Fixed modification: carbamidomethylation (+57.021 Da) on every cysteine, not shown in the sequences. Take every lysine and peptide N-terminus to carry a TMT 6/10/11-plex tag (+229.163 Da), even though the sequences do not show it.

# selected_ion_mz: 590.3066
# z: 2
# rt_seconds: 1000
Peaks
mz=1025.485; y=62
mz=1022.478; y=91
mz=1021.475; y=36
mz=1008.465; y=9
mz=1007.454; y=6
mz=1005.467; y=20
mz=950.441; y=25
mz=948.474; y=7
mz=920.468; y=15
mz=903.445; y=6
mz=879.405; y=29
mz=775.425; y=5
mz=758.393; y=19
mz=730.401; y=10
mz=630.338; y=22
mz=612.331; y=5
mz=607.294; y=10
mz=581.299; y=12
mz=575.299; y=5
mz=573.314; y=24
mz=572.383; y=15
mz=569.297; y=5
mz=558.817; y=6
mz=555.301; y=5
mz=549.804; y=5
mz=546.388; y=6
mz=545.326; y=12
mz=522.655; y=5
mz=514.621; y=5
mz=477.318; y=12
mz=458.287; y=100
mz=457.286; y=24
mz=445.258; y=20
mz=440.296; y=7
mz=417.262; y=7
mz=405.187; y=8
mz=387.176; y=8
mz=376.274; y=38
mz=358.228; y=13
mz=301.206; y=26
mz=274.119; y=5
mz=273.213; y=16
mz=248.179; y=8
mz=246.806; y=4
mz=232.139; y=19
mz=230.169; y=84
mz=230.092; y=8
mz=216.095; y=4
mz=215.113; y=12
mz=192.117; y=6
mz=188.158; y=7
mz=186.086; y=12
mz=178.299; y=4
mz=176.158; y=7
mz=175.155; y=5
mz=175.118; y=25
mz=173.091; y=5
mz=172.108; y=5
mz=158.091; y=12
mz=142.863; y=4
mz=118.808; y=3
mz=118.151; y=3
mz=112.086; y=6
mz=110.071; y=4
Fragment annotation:
Imm-R-NH3	112.086
y1-NH3	158.091
y1	175.118
y2-NH3	215.113
tag ion	230.169
y2	232.139
a1	273.213
b1	301.206
b2	358.228
y3-NH3	405.187
a3	417.262
b3	445.258
b4-H2O	555.301
b4	573.314
p-H2O 2+	581.299
y5	607.294
b5-H2O	612.331
b5	630.338
a6	730.401
b6	758.393
y8	879.405
b7	948.474
Peptide call: AGSQGQW(kyn)GR
ID confidence: fairly confident, 90%
Alternative assignments: -
Modifications: oxidation to kynurenine on W7
Formula: C46[13C]4H79N16[15N]O16
Calculated mass: 1178.5995 Da
Precursor error: -0.7 ppm
Intensity explained: 39%
Cleavages seen: 8 of 8
From protein: 7-dehydrocholesterol reductase (Dhcr7, O88455)
Location: 19-27
Species: Mus musculus
Observed mass: 1178.599 Da
Residues the ladder does not order: none

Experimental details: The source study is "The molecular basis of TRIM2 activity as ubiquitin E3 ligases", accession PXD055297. The study covers Homo sapiens and Mus musculus. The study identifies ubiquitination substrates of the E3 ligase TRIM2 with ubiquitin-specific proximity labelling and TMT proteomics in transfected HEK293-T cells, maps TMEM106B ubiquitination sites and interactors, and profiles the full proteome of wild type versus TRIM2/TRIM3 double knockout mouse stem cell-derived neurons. The sample: method: TMT isobaric labelling, high pH reversed-phase fractionation, nanoLC-MS/MS DDA; fraction: fraction 7. The digestion used trypsin. Peptides were fragmented with HCD.